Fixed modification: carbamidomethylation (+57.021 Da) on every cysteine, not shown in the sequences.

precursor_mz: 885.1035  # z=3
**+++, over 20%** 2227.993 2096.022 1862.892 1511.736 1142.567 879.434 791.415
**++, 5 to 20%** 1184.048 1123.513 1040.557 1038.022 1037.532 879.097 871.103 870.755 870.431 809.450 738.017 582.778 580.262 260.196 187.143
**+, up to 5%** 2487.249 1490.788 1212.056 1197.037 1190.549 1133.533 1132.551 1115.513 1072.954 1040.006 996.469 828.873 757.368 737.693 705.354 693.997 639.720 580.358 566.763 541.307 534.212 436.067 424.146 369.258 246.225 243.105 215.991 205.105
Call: unassigned

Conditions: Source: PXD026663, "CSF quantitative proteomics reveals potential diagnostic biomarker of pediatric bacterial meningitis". The biological source of the sample is Homo sapiens. Conditions of this sample: material: cerebrospinal fluid. Digestion enzyme: trypsin. The mass spectrometer used for acquisition was Q Exactive. Peaks come from MaxQuant's processed lists, in which most multiply charged fragments are given as 1+.